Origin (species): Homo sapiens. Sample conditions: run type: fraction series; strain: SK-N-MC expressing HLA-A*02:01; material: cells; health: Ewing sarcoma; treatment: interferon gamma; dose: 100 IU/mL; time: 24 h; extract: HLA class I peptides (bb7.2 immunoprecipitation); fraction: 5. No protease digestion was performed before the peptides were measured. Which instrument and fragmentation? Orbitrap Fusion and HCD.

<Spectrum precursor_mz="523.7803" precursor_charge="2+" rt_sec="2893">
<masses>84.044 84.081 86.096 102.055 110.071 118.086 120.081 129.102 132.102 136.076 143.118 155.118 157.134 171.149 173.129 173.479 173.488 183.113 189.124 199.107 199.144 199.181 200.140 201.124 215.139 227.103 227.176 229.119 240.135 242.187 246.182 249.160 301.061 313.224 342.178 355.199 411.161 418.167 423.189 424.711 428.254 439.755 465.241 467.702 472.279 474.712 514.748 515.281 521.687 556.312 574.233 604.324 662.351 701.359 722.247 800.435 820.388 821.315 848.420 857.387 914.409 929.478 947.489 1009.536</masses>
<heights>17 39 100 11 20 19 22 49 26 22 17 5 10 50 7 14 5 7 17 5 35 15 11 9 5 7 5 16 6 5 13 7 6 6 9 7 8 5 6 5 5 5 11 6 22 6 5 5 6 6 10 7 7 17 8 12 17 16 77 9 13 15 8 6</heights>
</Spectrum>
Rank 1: VVFNDPEKV
Est. probability: 99%
Mass error: +1.6 ppm
Share of listed intensity explained: 40%
Bond coverage: 6 of 8
Organism: Homo sapiens
Observed mass: 1045.546 Da
Order not shown by the fragments: N4-D5, P6-E7
Matched peaks:
84.044 → imm(E-H2O)
84.081 → imm(K-NH3)
102.055 → imm(E)
118.086 → y1
120.081 → imm(F)
171.149 → a2
199.144 → b2
246.182 → y2
342.178 → y6-H2O²⁺
355.199 → int(PEK)
424.711 → y7²⁺
465.241 → b8²⁺
472.279 → y4
701.359 → y6
848.420 → y7
929.478 → b8
947.489 → y8